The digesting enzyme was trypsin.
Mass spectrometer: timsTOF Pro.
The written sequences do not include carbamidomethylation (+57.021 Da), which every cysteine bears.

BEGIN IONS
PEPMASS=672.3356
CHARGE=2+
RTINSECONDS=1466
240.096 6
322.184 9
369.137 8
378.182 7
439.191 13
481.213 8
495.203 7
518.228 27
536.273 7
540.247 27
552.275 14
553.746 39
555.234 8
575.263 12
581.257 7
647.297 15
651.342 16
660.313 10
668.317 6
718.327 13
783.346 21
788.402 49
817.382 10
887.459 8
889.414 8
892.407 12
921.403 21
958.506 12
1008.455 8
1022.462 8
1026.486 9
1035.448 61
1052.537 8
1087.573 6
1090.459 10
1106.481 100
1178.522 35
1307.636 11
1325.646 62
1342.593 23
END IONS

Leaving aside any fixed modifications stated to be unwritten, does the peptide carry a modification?
Modifications to report: none.

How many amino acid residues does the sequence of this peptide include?
The peptide has 11 residues.

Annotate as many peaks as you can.
| m/z | ion |
|---|---|
| 322.184 | y2 |
| 552.275 | y4 |
| 651.342 | y5 |
| 788.402 | y6 |
| 887.459 | y7 |
| 958.506 | y8 |
| 240.096 | b2-H2O |
| 369.137 | b3-NH3 |
| 439.191 | b4-H2O |

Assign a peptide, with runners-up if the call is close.
QEQAVHVTEFR
Est. probability: 0.99
Not ruled out: nothing close

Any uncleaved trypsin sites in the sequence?
It has none.